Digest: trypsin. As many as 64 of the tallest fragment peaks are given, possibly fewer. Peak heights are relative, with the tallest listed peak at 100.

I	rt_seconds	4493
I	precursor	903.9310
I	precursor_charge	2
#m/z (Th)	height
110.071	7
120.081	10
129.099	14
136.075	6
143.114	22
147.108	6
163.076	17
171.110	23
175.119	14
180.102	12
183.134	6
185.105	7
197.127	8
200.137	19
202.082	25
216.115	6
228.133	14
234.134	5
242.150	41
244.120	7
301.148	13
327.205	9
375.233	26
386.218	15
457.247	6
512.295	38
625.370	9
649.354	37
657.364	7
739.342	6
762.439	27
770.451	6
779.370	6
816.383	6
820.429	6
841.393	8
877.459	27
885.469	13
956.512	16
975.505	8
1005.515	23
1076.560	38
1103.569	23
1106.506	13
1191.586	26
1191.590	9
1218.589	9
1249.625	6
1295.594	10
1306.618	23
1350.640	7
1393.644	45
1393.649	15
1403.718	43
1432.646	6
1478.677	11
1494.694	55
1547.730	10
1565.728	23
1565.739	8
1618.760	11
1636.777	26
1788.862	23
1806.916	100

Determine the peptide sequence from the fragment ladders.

Precursor m/z 903.9310, charge 2+, neutral mass 1805.847 Da.

y series | from C-terminus | start H2O + H+ (19.018):
y1 175.119: +156.101 = R
y3 375.233: +200.114 = maybe L/I + S, or T + V; order not shown
y4 512.295: +137.062 = H
y5 649.354: +137.059 = H
y6 762.439: +113.085 = L/I
y7 877.459: +115.020 = D
y8 1005.515: +128.056 = Q
y9 1076.560: +71.045 = A
y10 1191.586: +115.026 = D
y11 1306.618: +115.032 = D
y12 1393.644: +87.026 = S
y13 1494.694: +101.050 = T
y14 1565.728: +71.034 = A
y15 1636.777: +71.049 = A
Final y -> MH+: 170.08 = residues not identified by this step

b series, N-terminal end first, starting from the mass of a proton (1.007):
b2 171.110: +170.103 = maybe A + V, or G + L/I; order not shown
b3 242.150: +71.040 = A
b ion 1295.594: +1053.444 = residues not identified by this step
b ion 1432.646: +137.052 = H
Between the last b ion and the whole peptide (MH+ - H2O): 356.20 = residues not identified by this step

Combined: <170.103>AATSDDAQDLHH<200.114>R. These steps give only the mass of each gap. Read L as L or I.

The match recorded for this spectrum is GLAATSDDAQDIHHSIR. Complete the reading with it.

GL accounts for the 170.103 gap (calc. 170.106).
SI accounts for the 200.114 gap (calc. 200.116).
Total: 1805.866 Da calculated, 1805.847 Da from the precursor.

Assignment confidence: 90%
Ion assignments: {"y13+": 1494.694, "y12+": 1393.644, "b3+": 242.150, "y4+": 512.295, "y9+": 1076.560, "y5+": 649.354, "y6+": 762.439, "y7+": 877.459, "y3+": 375.233, "y10+": 1191.586, "y15+": 1636.777, "y8+": 1005.515, "b2+": 171.110, "y11+": 1306.618, "y14+": 1565.728, "y1+": 175.119, "y15-H2O+": 1618.760, "y14-H2O+": 1547.730, "b13+": 1295.594, "immonium H": 110.071, "y13-NH3++": 739.342, "b14+": 1432.646}